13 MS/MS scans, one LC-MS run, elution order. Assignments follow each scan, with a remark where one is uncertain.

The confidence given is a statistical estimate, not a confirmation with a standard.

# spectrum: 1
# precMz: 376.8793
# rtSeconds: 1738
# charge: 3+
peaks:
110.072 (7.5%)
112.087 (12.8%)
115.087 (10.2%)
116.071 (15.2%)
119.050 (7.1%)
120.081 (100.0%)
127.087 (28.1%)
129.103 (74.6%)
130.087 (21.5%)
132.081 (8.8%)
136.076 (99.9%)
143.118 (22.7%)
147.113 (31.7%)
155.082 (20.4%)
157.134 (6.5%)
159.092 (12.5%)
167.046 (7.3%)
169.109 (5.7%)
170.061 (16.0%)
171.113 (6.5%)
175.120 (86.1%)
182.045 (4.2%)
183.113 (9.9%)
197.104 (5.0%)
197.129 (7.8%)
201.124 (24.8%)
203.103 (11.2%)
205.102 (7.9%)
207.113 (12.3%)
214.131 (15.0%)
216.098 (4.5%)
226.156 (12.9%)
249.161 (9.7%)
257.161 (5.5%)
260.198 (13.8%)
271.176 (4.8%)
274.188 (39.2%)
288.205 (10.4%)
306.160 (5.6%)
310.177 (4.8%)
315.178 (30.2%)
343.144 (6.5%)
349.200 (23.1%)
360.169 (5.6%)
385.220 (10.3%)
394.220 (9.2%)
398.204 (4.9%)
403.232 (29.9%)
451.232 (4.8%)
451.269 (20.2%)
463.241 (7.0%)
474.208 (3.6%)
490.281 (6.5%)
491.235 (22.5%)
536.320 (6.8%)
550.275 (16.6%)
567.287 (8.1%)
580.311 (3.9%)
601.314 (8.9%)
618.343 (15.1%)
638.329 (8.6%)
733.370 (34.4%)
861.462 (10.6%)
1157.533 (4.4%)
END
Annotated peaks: 112.087 -> imm. R-NH3, 143.118 -> a(2), 171.113 -> b(2), 175.120 -> y(1), 306.160 -> y(2), 360.169 -> y(3)-NH3, 398.204 -> internal GPKD, 403.232 -> b(8)-H2O++, 490.281 -> y(4), 601.314 -> y(5)-NH3, 618.343 -> y(5), 733.370 -> y(6), 861.462 -> y(7)
Peptide: IGPKDQLAMR
P(correct): 0.99
Molecular formula: C48H85N15O14S | Monoisotopic mass: 1127.6121 Da | Neutral mass: 1127.616 Da | Order not fixed by the main ion series: I1-G2, L7-A8

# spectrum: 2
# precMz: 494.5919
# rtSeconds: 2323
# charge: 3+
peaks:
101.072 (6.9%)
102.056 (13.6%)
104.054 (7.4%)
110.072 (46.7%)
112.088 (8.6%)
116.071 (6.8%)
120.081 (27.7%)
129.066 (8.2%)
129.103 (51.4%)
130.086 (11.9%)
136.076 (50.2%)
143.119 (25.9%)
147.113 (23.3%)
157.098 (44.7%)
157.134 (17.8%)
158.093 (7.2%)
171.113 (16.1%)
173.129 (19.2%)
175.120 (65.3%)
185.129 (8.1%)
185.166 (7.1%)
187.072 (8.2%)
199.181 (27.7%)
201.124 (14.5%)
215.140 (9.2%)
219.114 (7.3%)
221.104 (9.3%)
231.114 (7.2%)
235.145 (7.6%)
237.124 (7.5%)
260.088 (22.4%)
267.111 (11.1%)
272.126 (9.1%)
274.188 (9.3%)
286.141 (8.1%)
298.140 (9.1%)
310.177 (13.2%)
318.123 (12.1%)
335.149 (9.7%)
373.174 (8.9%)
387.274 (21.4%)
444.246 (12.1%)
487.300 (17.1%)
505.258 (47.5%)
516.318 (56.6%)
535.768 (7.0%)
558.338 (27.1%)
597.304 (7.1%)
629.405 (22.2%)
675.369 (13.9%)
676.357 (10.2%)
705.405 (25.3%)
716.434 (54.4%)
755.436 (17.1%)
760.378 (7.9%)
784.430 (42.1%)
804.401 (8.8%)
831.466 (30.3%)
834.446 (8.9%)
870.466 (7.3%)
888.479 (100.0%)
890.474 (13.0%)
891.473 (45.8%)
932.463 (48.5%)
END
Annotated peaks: 102.056 -> imm. E, 110.072 -> imm. H, 112.088 -> imm. R-NH3, 143.119 -> a(2), 158.093 -> y(1)-NH3, 171.113 -> b(2), 175.120 -> y(1), 318.123 -> y(2)-NH3, 335.149 -> y(2), 505.258 -> y(4), 675.369 -> y(6), 804.401 -> y(7), 932.463 -> y(9)
Peptide: VAIEHGAEGIGLC(+57.02)R
P(correct): 0.99
Molecular formula: C62H104N20O20S | Monoisotopic mass: 1480.7456 Da | Neutral mass: 1480.754 Da | Order not fixed by the main ion series: V1-A2, I3-H5, G6-A7, G9-I10, G11-L12

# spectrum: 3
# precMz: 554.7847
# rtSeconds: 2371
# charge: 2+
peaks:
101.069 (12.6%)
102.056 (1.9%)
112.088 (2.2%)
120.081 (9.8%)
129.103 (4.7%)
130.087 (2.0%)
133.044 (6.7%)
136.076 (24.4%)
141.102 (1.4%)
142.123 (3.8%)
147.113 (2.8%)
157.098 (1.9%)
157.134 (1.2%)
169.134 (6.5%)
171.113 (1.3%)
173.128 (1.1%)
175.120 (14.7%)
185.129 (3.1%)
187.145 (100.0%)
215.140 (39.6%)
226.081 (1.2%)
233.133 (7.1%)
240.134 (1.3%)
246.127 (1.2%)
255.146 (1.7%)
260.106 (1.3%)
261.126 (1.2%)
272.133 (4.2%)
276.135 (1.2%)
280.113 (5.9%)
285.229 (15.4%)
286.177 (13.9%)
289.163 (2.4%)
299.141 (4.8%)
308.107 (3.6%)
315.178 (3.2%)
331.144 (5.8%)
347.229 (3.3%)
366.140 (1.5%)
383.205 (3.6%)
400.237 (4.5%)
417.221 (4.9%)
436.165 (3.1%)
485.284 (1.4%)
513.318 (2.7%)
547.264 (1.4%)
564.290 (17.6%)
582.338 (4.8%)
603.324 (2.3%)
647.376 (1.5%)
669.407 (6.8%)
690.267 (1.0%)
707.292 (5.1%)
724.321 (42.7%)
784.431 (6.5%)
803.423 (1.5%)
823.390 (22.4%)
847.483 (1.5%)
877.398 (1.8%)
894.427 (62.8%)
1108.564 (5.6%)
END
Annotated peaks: 112.088 -> imm. R-NH3, 120.081 -> imm. F, 133.044 -> imm. C(cam), 157.134 -> internal LA-CO, 171.113 -> internal AV, 175.120 -> y(1), 185.129 -> internal LA, 187.145 -> a(2), 215.140 -> b(2), 260.106 -> internal VC(+57.02), 272.133 -> y(2)-NH3, 276.135 -> internal FQ, 280.113 -> internal C(+57.02)F-CO, 286.177 -> b(3), 289.163 -> y(2), 308.107 -> internal C(+57.02)F, 331.144 -> internal AVC(+57.02), 417.221 -> y(3), 436.165 -> internal C(+57.02)FQ, 547.264 -> y(4)-NH3, 564.290 -> y(4), 707.292 -> y(5)-NH3, 724.321 -> y(5), 823.390 -> y(6), 877.398 -> y(7)-NH3, 894.427 -> y(7), 1108.564 -> prec
Peptide: TLAVC(+57.02)FQNR
P(correct): 0.99
Molecular formula: C47H77N15O14S | Monoisotopic mass: 1107.5495 Da | Neutral mass: 1107.555 Da | Order not fixed by the main ion series: T1-L2

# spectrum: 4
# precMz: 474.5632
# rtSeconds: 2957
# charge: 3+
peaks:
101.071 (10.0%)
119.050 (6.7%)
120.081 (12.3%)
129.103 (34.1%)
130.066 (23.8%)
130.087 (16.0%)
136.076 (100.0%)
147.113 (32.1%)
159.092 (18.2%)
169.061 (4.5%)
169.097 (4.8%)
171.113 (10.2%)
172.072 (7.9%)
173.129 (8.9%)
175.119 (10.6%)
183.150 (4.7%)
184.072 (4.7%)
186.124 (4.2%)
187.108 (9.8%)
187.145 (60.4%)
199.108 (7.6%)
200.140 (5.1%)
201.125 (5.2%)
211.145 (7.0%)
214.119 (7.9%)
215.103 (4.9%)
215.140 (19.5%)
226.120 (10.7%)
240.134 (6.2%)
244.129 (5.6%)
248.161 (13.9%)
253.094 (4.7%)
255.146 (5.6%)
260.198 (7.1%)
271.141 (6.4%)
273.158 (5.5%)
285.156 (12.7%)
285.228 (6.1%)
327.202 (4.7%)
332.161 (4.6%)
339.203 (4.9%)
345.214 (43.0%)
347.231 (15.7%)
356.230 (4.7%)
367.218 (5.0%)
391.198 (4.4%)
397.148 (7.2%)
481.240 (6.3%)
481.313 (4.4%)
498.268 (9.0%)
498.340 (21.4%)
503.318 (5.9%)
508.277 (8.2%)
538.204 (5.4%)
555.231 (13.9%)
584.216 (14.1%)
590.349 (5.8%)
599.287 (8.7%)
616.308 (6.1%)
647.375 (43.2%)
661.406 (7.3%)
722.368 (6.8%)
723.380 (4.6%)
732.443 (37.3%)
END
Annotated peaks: 101.071 -> a(1), 129.103 -> y(1)-H2O, 130.087 -> y(1)-NH3, 136.076 -> imm. Y, 147.113 -> y(1), 159.092 -> imm. W, 169.061 -> b(2)-NH3, 248.161 -> y(2), 327.202 -> y(3)-H2O, 345.214 -> y(3), 397.148 -> b(4)-H2O, 508.277 -> y(4), 584.216 -> b(5)-NH3, 722.368 -> y(6)
Peptide: QGDNWVDVYPTK
P(correct): 0.90
Molecular formula: C64H92N16O21 | Monoisotopic mass: 1420.6623 Da | Neutral mass: 1420.668 Da | Order not fixed by the main ion series: Q1-V6, D7-V8
Likely also present: IGNVNYLGSGVSIK/3 at m/z 474.27, with 171.113 -> b(2), 260.198 -> y(2), 285.156 -> b(3), 347.231 -> y(3), 498.268 -> b(5), 503.318 -> y(5), 590.349 -> y(6), 647.375 -> y(7)

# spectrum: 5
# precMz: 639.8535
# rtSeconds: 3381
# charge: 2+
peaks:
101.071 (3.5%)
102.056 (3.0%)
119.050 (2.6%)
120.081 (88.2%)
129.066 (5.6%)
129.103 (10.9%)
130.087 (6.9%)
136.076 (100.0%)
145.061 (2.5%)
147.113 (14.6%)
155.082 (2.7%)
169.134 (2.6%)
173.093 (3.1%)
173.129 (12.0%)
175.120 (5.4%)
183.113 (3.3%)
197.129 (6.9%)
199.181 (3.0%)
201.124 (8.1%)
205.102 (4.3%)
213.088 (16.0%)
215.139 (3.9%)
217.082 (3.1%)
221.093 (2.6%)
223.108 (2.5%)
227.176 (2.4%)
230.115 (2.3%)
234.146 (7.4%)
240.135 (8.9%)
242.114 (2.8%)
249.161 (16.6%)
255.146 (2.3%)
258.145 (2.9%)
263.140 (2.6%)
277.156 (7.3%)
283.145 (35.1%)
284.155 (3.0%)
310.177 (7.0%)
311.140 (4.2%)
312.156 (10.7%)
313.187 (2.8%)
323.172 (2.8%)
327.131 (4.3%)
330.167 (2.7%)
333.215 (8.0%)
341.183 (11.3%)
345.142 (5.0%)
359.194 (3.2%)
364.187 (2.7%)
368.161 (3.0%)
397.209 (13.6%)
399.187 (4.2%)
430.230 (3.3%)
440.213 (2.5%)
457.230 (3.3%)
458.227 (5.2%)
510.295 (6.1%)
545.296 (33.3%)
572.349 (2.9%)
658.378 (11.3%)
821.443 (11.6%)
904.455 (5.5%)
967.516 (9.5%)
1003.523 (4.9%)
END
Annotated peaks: 129.103 -> y(1)-H2O, 130.087 -> y(1)-NH3, 136.076 -> imm. Y, 145.061 -> b(2), 147.113 -> y(1), 234.146 -> y(2), 240.135 -> b(3)-H2O, 258.145 -> b(3), 312.156 -> internal PDV, 333.215 -> y(3), 341.183 -> b(4)-H2O, 359.194 -> b(4), 364.187 -> internal TVY, 399.187 -> internal PDVS, 430.230 -> y(4)-H2O, 545.296 -> y(5), 658.378 -> y(6), 821.443 -> y(7)
Peptide: GSLTVYLPDVSK
P(correct): 0.99
Molecular formula: C58H95N13O19 | Monoisotopic mass: 1277.6867 Da | Neutral mass: 1277.692 Da | Order not fixed by the main ion series: G1-S2, P8-D9
Likely also present: FYGATDIISYK/2 at m/z 639.33, with 310.177 -> y(2), 311.140 -> b(2), 368.161 -> b(3), 397.209 -> y(3), 510.295 -> y(4), 967.516 -> y(9)

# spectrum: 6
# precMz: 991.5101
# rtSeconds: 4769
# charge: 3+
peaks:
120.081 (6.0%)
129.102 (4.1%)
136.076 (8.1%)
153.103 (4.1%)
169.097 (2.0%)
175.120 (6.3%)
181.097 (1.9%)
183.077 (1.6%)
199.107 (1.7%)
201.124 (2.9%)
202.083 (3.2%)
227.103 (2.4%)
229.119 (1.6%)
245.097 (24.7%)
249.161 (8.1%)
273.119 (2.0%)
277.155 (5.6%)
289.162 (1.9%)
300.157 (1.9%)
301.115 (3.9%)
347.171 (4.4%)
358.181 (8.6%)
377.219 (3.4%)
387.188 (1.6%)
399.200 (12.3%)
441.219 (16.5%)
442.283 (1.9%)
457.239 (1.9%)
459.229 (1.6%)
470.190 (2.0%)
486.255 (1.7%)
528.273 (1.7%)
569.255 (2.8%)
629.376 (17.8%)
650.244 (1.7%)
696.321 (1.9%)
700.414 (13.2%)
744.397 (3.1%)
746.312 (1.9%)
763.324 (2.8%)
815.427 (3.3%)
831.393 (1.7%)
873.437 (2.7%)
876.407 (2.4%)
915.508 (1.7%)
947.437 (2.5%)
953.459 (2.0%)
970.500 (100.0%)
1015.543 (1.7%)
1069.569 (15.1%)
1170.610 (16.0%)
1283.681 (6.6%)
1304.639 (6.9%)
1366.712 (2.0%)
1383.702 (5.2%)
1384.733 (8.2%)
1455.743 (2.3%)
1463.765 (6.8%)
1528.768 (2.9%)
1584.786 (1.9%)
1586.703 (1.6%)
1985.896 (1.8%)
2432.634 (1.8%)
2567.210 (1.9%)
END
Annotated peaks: 136.076 -> imm. Y, 169.097 -> internal AP, 175.120 -> y(1), 199.107 -> internal PE-CO, 201.124 -> internal IS, 202.083 -> internal SN, 227.103 -> internal PE, 229.119 -> internal DL, 245.097 -> internal PM(+15.99), 249.161 -> a(2), 273.119 -> internal SNA, 277.155 -> b(2), 289.162 -> y(2), 300.157 -> internal ADL, 301.115 -> internal AND, 358.181 -> internal PM(+15.99)L, 459.229 -> internal PM(+15.99)LT, 470.190 -> internal PEDQ, 569.255 -> internal PEDQV, 629.376 -> y(5), 744.397 -> y(6), 746.312 -> b(7)-NH3, 763.324 -> b(7), 873.437 -> y(7), 876.407 -> b(8), 953.459 -> y(8)-NH3, 970.500 -> y(8), 1069.569 -> y(9), 1170.610 -> y(10), 1283.681 -> y(11), 1304.639 -> y(24)-NH3++
Peptide: IYANDADLLAISNAPM(+15.99)LTVPEDQVINR
P(correct): 0.90
Molecular formula: C129H210N34O44S | Monoisotopic mass: 2971.4961 Da | Neutral mass: 2971.508 Da | Order not fixed by the main ion series: I1-Y2, A3-D7, L9-M16, Q23-I25

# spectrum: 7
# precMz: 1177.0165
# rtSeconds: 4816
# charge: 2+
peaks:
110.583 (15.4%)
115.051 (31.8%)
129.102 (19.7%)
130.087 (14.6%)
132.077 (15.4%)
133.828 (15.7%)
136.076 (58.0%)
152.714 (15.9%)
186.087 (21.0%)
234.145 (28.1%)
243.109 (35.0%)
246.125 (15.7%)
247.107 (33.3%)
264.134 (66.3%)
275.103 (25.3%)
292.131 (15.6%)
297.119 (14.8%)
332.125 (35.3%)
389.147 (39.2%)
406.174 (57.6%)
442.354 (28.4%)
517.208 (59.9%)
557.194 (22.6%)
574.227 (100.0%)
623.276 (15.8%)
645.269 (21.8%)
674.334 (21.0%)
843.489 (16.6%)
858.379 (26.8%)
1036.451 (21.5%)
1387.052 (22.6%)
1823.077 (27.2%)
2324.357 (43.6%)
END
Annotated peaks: 115.051 -> internal GG, 129.102 -> y(1)-H2O, 130.087 -> y(1)-NH3, 136.076 -> imm. Y, 186.087 -> internal GQ, 234.145 -> y(2), 243.109 -> internal GGQ, 264.134 -> a(2), 275.103 -> b(2)-NH3, 292.131 -> b(2), 332.125 -> b(3)-NH3, 389.147 -> b(4)-NH3, 406.174 -> b(4), 517.208 -> b(5)-NH3, 574.227 -> b(6)-NH3, 623.276 -> y(5), 645.269 -> b(7)-NH3, 858.379 -> b(9)-H2O, 1036.451 -> y(9)-CH4SO
Peptide: QYGGQGADVLTYAM(+15.99)C(+57.02)VEEMSK
P(correct): 0.60
Next best: something else (confidence 0.40)
Neutral mass: 2352.018 Da

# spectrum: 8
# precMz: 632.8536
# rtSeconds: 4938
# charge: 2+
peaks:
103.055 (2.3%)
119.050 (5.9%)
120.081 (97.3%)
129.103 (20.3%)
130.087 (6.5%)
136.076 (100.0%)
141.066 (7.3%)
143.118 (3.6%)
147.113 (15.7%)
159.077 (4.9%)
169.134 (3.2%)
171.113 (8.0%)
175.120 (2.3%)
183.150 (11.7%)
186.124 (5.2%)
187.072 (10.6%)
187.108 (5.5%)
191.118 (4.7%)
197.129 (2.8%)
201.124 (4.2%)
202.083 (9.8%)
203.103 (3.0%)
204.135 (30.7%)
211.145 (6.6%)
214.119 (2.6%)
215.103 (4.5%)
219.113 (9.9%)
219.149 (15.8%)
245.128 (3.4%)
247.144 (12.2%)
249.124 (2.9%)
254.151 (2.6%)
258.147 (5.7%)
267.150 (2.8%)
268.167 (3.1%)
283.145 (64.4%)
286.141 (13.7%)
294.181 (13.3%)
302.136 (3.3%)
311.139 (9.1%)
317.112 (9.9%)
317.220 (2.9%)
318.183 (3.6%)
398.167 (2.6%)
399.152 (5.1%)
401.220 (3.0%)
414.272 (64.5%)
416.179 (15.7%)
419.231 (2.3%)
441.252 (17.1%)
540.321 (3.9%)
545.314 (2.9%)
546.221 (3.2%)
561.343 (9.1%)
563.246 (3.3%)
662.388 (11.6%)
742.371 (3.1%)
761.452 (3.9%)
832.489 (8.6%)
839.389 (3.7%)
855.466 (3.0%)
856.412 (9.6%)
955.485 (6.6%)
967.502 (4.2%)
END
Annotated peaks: 120.081 -> imm. F, 129.103 -> y(1)-H2O, 130.087 -> y(1)-NH3, 147.113 -> y(1), 159.077 -> a(2), 186.124 -> y(2)-H2O, 187.072 -> b(2), 187.108 -> y(2)-NH3, 204.135 -> y(2), 258.147 -> a(3), 268.167 -> internal PIG, 286.141 -> b(3), 317.220 -> y(3), 318.183 -> internal VFA, 414.272 -> y(4), 419.231 -> internal FAVT, 561.343 -> y(5), 662.388 -> y(6), 761.452 -> y(7), 832.489 -> y(8)
Peptide: ADVFAVTFPIGK
P(correct): 0.99
Molecular formula: C61H93N13O16 | Monoisotopic mass: 1263.6863 Da | Neutral mass: 1263.693 Da | Order not fixed by the main ion series: A1-D2

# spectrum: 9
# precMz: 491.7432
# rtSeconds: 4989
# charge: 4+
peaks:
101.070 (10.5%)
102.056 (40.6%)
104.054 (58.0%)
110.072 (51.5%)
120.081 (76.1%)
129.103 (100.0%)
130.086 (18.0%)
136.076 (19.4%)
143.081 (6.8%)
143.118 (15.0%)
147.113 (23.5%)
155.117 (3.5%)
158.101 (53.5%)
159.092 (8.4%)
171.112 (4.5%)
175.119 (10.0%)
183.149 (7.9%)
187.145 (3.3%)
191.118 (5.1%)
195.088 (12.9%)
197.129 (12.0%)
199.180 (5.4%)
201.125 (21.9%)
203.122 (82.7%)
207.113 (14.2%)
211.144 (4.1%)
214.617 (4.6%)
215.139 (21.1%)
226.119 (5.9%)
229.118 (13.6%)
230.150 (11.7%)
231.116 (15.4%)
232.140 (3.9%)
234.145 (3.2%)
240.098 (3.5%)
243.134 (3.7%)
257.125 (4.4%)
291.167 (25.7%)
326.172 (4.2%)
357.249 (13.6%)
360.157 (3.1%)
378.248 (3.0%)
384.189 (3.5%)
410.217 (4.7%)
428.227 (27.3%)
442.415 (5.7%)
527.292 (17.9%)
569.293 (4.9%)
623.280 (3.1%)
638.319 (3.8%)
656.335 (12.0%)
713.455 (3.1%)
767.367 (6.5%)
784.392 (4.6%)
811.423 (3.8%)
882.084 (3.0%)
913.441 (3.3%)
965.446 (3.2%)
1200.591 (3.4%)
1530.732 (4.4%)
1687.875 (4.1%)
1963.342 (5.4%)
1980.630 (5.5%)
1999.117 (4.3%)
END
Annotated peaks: 101.070 -> imm. Q, 102.056 -> imm. E, 104.054 -> imm. M, 110.072 -> imm. H, 120.081 -> imm. F, 129.103 -> y(1)-H2O, 130.086 -> y(1)-NH3, 147.113 -> y(1), 187.145 -> internal LT-CO, 195.088 -> internal HG, 197.129 -> internal LT-H2O, 201.125 -> internal VE-CO, 203.122 -> a(2), 214.617 -> y(4)++, 215.139 -> internal LT, 229.118 -> internal VE, 230.150 -> internal TK, 231.116 -> b(2), 234.145 -> y(2), 243.134 -> internal EL, 291.167 -> y(3), 360.157 -> b(3), 384.189 -> y(7)-NH3++, 410.217 -> y(4)-H2O, 428.227 -> y(4), 527.292 -> y(5), 623.280 -> y(11)-NH3++, 638.319 -> y(6)-H2O, 656.335 -> y(6), 767.367 -> y(7)-NH3, 784.392 -> y(7), 913.441 -> y(8)
Peptide: MVELTKDSFEQEVHGSK
P(correct): 0.99
Molecular formula: C84H134N22O30S | Monoisotopic mass: 1962.9357 Da | Neutral mass: 1962.944 Da | Order not fixed by the main ion series: M1-V2, L4-F9

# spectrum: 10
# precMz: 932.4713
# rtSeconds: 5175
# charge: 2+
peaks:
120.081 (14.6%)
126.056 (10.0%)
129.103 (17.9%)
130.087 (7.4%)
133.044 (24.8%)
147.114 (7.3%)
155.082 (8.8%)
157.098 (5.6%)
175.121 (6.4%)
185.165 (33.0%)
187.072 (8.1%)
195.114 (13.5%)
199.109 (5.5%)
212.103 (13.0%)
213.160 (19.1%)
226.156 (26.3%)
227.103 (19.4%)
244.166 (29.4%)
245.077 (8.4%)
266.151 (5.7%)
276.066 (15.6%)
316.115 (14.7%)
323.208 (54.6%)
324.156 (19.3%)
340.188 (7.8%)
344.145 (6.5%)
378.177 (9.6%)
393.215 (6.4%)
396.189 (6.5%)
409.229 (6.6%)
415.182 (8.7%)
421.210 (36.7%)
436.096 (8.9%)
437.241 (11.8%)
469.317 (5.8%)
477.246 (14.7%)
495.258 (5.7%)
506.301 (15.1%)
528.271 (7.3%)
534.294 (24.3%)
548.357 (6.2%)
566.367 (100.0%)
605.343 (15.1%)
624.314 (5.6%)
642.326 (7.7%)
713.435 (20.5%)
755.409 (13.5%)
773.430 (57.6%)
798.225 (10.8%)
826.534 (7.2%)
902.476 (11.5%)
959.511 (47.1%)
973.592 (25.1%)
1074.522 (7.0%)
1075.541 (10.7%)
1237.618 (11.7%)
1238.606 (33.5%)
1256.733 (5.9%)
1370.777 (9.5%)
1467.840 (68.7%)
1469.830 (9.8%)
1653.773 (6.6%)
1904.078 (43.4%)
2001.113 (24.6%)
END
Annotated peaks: 120.081 -> imm. F, 175.121 -> y(1), 185.165 -> a(2), 213.160 -> b(2), 266.151 -> internal PAP, 316.115 -> internal ADE, 344.145 -> internal DEV, 415.182 -> internal VADE, 528.271 -> b(5), 605.343 -> y(5), 755.409 -> y(7)-H2O, 773.430 -> y(7), 959.511 -> y(8), 1074.522 -> y(9), 1237.618 -> y(10)
Peptide: LVADEVYDWPAPVSFR
P(correct): 0.99
Molecular formula: C88H126N20O25 | Monoisotopic mass: 1862.9203 Da | Neutral mass: 1862.928 Da | Order not fixed by the main ion series: L1-V2, A3-E5, P10-A11, P12-F15

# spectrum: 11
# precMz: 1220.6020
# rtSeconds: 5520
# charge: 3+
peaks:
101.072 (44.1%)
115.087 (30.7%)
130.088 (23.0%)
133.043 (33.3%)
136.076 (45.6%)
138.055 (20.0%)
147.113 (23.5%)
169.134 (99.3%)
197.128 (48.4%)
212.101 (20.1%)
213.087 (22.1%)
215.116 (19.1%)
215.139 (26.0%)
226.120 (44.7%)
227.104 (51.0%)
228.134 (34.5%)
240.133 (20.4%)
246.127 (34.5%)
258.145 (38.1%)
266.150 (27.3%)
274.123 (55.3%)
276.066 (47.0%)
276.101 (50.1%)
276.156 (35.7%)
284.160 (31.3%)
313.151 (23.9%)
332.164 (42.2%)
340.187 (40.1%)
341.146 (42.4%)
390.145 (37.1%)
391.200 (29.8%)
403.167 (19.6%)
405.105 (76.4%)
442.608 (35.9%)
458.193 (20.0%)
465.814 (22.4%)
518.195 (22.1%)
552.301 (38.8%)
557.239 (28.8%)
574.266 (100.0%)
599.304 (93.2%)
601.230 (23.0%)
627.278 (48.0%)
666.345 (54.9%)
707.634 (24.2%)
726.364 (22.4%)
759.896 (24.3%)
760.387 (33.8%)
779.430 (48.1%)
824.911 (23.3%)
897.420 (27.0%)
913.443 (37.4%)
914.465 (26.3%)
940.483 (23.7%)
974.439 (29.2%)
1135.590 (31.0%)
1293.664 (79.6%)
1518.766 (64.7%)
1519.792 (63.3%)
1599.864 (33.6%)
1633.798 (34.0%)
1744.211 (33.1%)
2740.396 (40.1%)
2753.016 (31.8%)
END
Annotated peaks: 101.072 -> imm. Q, 130.088 -> y(1)-NH3, 133.043 -> imm. C(cam), 136.076 -> imm. Y, 147.113 -> y(1), 258.145 -> y(2)-H2O, 266.150 -> internal PVS-H2O, 276.156 -> y(2), 284.160 -> internal PVS, 313.151 -> internal PQS, 332.164 -> b(3), 340.187 -> internal PEI, 341.146 -> internal NPE, 390.145 -> internal M(+15.99)QN, 391.200 -> internal LNY, 405.105 -> internal C(+57.02)DE, 518.195 -> internal LC(+57.02)DE, 552.301 -> y(4), 557.239 -> b(5)-NH3, 574.266 -> b(5), 599.304 -> internal PVSSLD, 666.345 -> y(5), 759.896 -> y(13)++, 779.430 -> y(6), 913.443 -> b(8), 1135.590 -> y(9), 1293.664 -> y(11), 1518.766 -> y(13), 1633.798 -> y(14)
Peptide: ALM(+15.99)QNPEILLC(+57.02)DEPVSSLDPQSAQDILNYIEK
P(correct): 0.90
Molecular formula: C158H255N39O56S2 | Monoisotopic mass: 3658.7746 Da | Neutral mass: 3658.784 Da | Order not fixed by the main ion series: A1-M3, Q4-N5, P6-I8, L9-L18, P20-Q21, S22-A23, Q24-I26, Y29-I30

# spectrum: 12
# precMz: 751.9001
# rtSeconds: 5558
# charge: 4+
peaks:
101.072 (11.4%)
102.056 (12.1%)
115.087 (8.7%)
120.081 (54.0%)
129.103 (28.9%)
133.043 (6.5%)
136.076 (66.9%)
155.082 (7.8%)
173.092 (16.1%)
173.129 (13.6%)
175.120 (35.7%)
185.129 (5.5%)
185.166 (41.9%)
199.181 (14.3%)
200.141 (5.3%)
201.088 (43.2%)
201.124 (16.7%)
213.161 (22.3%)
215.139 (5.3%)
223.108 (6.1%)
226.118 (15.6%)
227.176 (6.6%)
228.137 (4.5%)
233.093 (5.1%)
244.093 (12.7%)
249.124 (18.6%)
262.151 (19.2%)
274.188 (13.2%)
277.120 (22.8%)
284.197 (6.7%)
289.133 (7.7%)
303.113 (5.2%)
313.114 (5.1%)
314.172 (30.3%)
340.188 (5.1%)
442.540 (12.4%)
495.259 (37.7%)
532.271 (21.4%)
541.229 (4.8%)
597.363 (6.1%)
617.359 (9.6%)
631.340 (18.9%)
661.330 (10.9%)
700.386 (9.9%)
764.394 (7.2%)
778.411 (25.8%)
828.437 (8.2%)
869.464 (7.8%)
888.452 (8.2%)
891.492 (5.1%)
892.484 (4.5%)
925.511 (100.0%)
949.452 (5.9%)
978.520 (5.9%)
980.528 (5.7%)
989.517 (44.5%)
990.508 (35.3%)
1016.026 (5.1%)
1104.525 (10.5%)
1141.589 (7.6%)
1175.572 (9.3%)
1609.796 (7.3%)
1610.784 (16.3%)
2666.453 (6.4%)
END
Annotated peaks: 101.072 -> imm. Q, 102.056 -> imm. E, 136.076 -> imm. Y, 173.092 -> a(2), 175.120 -> y(1), 201.088 -> b(2), 228.137 -> internal GLG, 284.197 -> internal LLG, 314.172 -> b(3), 495.259 -> y(8)++, 597.363 -> b(6), 617.359 -> y(5), 764.394 -> y(6), 925.511 -> y(8)-CH4SO, 989.517 -> y(8)
Peptide: AELLGLGQSLIYSIQDSNIPQM(+15.99)EVTLR
P(correct): 0.90
Molecular formula: C131H218N34O44S | Monoisotopic mass: 3003.5587 Da | Neutral mass: 3003.571 Da | Order not fixed by the main ion series: A1-E2, L4-L6, G7-I19, P20-Q21, E23-L26

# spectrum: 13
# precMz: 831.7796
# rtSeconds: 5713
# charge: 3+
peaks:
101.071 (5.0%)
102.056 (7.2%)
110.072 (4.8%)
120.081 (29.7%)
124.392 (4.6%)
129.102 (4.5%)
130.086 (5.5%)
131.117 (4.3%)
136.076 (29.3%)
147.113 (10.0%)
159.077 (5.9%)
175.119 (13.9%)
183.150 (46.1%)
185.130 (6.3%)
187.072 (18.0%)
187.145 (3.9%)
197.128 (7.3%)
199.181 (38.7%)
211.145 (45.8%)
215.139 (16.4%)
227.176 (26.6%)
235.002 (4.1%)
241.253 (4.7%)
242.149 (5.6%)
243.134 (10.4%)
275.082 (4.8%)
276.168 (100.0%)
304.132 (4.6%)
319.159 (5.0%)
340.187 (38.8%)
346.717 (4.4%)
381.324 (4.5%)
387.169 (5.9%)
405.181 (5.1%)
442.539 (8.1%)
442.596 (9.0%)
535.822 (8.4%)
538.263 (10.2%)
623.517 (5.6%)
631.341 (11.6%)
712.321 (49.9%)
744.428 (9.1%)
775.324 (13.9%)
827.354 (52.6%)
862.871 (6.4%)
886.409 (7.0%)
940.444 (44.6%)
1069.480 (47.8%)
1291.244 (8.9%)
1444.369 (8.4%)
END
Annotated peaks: 102.056 -> imm. E, 120.081 -> imm. F, 136.076 -> imm. Y, 159.077 -> internal GT, 175.119 -> y(1), 183.150 -> internal LP-CO, 187.145 -> internal TL-CO, 197.128 -> internal TL-H2O, 199.181 -> a(2), 211.145 -> internal LP, 215.139 -> internal TL, 227.176 -> b(2), 243.134 -> internal LE, 276.168 -> y(2), 340.187 -> internal PLE, 538.263 -> y(4), 631.341 -> b(6)-H2O, 712.321 -> y(6), 744.428 -> b(7)-H2O, 827.354 -> y(7), 940.444 -> y(8), 1069.480 -> y(9)
Peptide: ILYGTTLPLPLEIELDSSFDTR
P(correct): 0.90
Molecular formula: C114H181N25O37 | Monoisotopic mass: 2492.3050 Da | Neutral mass: 2492.317 Da | Order not fixed by the main ion series: Y3-I13, F19-D20

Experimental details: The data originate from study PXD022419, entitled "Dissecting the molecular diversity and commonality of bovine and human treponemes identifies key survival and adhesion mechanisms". Experimental condition: organism: Treponema sp. T19; material: cell pellet. Digestion was done with trypsin. Spectra from Q Exactive.